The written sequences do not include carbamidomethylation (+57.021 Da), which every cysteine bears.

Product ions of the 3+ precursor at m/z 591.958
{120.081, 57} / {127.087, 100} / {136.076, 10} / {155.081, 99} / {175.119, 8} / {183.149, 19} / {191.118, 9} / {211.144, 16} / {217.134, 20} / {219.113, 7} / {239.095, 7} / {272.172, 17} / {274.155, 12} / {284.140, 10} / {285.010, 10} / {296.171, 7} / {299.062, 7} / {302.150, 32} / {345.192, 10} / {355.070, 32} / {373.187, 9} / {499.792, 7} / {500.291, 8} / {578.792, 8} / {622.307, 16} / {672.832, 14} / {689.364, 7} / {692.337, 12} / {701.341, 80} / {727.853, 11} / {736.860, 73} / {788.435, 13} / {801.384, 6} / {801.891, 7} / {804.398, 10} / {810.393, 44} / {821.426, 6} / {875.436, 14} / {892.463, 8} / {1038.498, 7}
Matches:
1. GPFAGTSTYATEYRPR: 0.99
PTMs: none
Elemental formula: C79H116N22O25
Calculated mass: 1772.8482 Da
Share of listed intensity explained: 83%
Backbone bonds with an ion: 11 of 15
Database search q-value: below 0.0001
Protein: Uncharacterized protein (CHLRE_06g278194v5, A8J907)
Taxon: Chlamydomonas reinhardtii
Explained peaks: 175.119 [y1] | 272.172 [y2] | 296.171 [y4²⁺] | 821.426 [y6] | 892.463 [y7] | 578.792 [y9²⁺] | 622.307 [y10²⁺] | 672.832 [y11²⁺] | 701.341 [y12²⁺] | 736.860 [y13²⁺] | 810.393 [y14²⁺] | 155.081 [b2] | 302.150 [b3] | 373.187 [b4] | 804.398 [y6-NH3] | 875.436 [y7-NH3] | 1038.498 [y8-NH3] | 692.337 [y12-H2O²⁺] | 727.853 [y13-H2O²⁺] | 801.384 [y14-H2O²⁺] | 284.140 [b3-H2O] | 127.087 [a2] | 274.155 [a3] | 345.192 [a4] | 191.118 [FA-CO internal] | 219.113 [FA internal] | 120.081 [imm(F)] | 136.076 [imm(Y)] | 801.891 [y14-H2O²⁺ isotope]

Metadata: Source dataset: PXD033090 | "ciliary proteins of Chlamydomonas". The specimen is from Chlamydomonas reinhardtii. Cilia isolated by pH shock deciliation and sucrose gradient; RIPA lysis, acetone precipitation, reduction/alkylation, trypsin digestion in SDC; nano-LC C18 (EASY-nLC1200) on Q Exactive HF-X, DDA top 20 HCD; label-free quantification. Proteolysis was carried out with trypsin. The experiment used HCD for fragmentation.